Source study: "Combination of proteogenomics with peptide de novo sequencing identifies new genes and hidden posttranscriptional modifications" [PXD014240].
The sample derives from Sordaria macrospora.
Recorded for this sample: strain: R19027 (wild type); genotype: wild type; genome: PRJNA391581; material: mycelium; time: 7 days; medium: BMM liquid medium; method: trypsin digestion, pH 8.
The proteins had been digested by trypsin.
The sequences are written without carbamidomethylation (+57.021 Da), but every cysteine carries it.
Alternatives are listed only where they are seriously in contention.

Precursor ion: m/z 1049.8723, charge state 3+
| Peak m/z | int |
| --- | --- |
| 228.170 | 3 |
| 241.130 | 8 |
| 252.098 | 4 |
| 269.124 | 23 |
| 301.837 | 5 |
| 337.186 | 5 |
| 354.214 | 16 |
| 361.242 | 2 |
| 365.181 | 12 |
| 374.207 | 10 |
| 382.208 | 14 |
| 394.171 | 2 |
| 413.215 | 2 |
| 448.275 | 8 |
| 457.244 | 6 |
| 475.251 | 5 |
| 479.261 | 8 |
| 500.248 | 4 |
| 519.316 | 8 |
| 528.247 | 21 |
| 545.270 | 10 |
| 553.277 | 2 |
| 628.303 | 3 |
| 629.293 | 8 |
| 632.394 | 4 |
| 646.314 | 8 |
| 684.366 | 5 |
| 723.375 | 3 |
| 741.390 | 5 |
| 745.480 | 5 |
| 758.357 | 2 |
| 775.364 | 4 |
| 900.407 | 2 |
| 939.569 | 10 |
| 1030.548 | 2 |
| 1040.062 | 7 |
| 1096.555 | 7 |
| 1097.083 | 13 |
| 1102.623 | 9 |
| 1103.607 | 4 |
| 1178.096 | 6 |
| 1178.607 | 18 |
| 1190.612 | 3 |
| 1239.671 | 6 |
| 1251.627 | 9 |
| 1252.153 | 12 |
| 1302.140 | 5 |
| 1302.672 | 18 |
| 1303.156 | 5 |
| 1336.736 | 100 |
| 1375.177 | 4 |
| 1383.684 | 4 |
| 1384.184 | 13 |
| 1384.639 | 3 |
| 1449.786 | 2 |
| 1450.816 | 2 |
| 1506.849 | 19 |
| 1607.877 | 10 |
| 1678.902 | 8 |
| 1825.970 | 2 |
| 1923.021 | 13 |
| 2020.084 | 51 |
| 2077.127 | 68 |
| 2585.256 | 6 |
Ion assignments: a3 = 241.130 | b3-NH3 = 252.098 | b3 = 269.124 | a4 = 354.214 | y3 = 361.242 | b4-NH3 = 365.181 | internal PLY = 374.207 | b4 = 382.208 | internal PPFA = 413.215 | y4 = 448.275 | internal PLYT = 475.251 | y5 = 519.316 | b5-NH3 = 528.247 | b5 = 545.270 | b6-H2O = 628.303 | b6-NH3 = 629.293 | y6 = 632.394 | b6 = 646.314 | y7 = 745.480 | b7-H2O = 775.364 | y9 = 939.569 | y20-NH3^2 = 1030.548 | y21^2 = 1096.555 | y10 = 1102.623 | y22^2 = 1178.096 | y11 = 1239.671 | y23^2 = 1251.627 | y24^2 = 1302.140 | y12 = 1336.736 | y25-NH3^2 = 1375.177 | y25^2 = 1383.684 | y13 = 1449.786 | y14 = 1506.849 | y15 = 1607.877 | y16 = 1678.902 | y17 = 1825.970 | y18 = 1923.021 | y19 = 2020.084 | y20 = 2077.127 | y24-H2O = 2585.256
Potential peptides: {"GNPLYTFYDGPPFATGLPHYGHLLASTIK": "98%"}
Mods: none
Molecular formula: C150H215N35O40
Calculated monoisotopic mass: 3146.5866 Da
Explained intensity: 77%
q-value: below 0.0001
Measured neutral mass: 3146.595 Da